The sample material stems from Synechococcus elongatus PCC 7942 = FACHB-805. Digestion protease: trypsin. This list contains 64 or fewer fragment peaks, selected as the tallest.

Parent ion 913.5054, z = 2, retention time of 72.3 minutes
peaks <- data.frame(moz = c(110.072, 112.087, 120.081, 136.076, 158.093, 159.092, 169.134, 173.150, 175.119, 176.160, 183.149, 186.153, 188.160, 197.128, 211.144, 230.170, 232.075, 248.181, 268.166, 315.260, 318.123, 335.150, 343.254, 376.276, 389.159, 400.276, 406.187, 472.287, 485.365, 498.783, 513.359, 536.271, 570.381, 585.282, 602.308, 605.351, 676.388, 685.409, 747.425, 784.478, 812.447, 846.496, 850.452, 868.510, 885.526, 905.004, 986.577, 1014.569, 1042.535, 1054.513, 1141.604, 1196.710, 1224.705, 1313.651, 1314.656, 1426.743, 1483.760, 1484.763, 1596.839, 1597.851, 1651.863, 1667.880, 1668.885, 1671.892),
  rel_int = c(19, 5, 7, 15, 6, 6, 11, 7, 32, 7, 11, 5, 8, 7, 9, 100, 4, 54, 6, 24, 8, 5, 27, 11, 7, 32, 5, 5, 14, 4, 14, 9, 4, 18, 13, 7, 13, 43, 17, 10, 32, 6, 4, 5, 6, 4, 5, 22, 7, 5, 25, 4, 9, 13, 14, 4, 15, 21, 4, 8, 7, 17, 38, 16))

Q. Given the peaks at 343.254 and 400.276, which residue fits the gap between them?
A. With a residue mass of 57.021, glycine (G) matches the gap of 57.022.

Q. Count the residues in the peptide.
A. 15 residues.

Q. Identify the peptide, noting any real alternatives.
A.
1) [+229.1629]-LGIGDVTEPLPVAC[+57.0215]R - 99%

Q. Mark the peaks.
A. {"112.087": "immonium R-NH3", "158.093": "y1-NH3", "169.134": "int PV-CO", "175.119": "y1", "183.149": "int PL-CO", "197.128": "int PV", "211.144": "int PL", "230.170": "intact tag", "232.075": "int AC[+57.0215]", "268.166": "int PVA", "315.260": "a1", "318.123": "y2-NH3", "335.150": "y2", "343.254": "b1", "389.159": "y3-NH3", "400.276": "b2", "406.187": "y3", "485.365": "a3", "513.359": "b3", "570.381": "b4", "585.282": "y5-NH3", "602.308": "y5", "685.409": "b5", "784.478": "b6", "812.447": "y7", "885.526": "b7", "986.577": "a8", "1014.569": "b8", "1042.535": "y9", "1141.604": "y10", "1196.710": "a10", "1224.705": "b10", "1313.651": "y12", "1314.656": "y12 iso1", "1426.743": "y13", "1483.760": "y14", "1484.763": "y14 iso1"}